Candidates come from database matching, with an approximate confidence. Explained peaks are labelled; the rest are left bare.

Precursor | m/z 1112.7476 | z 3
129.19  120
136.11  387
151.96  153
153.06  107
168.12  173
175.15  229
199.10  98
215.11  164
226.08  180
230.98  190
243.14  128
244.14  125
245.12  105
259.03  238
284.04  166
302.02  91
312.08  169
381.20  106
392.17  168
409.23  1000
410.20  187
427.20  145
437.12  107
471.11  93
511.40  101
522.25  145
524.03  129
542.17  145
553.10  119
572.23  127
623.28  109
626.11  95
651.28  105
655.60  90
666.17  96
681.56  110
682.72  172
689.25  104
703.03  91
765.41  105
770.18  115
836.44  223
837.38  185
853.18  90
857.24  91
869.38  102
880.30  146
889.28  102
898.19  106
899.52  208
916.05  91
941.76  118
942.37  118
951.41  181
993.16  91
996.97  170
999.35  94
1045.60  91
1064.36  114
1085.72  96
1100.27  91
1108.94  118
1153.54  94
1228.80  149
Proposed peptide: no confident match

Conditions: Sample organism: Mus musculus. Acquisition was done on Orbitrap Fusion Lumos. Fragments were measured at unit resolution, so match them within 0.5 m/z.